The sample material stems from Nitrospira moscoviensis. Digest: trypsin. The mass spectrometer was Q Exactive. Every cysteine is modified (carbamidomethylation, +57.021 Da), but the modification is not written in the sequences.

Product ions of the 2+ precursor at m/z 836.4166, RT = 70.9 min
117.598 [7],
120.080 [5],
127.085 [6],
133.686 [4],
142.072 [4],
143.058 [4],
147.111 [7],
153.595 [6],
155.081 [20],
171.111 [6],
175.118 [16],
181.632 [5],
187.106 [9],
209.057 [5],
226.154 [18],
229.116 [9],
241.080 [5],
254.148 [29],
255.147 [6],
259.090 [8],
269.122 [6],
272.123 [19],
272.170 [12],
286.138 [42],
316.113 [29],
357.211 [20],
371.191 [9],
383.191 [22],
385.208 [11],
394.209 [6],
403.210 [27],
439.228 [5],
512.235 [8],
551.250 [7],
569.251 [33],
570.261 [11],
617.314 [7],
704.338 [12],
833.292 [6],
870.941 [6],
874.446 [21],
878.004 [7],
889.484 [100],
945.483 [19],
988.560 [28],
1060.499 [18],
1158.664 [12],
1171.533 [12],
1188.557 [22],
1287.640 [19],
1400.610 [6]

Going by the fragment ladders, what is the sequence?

The neutral mass calculated from the precursor m/z 836.4166 and charge 2+ is 1670.819 Da.

y ions, from the C-terminus, starting at water plus a proton (19.018):
y1 175.118: +156.100 = R
y2 272.170: +97.052 = P
y3 403.210: +131.040 = M
y5 617.314: +214.104 = a gap that fits D + V (order open)
y6 704.338: +87.024 = S
y8 874.446: +170.108 = a gap that fits A + V, or G + L/I (order open)
y9 945.483: +71.037 = A
y10 1060.499: +115.016 = D
y11 1188.557: +128.058 = Q
y12 1287.640: +99.083 = V
Delta mass, final y ion to intact peptide (MH+): 384.19 = an open gap

b-ion ladder, read starting at the N-terminus, from a single proton (1.007):
b2 171.111: +170.104 = a gap that fits A + V, or G + L/I (order open)
b3 286.138: +115.027 = D
b4 385.208: +99.070 = V

These steps get as far as [170.104]DVVQDA[170.108]S[214.104]MPR, leaving the gaps open.

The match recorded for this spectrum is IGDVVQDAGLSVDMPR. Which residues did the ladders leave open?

- IG: calculated 170.106, observed 170.104
- GL: calculated 170.106, observed 170.108
- VD: calculated 214.095, observed 214.104
Its calculated mass is 1670.830 Da, and the precursor gives 1670.819.

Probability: 99%
Explained peaks:
  171.111 b2
  175.118 y1
  255.147 y2-17
  272.123 int(GDV)
  272.170 y2
  286.138 b3
  357.211 a4
  371.191 int(GDVV)
  385.208 b4
  403.210 y3
  617.314 y5
  704.338 y6
  874.446 y8
  945.483 y9
  1060.499 y10
  1171.533 y11-17
  1188.557 y11
  1287.640 y12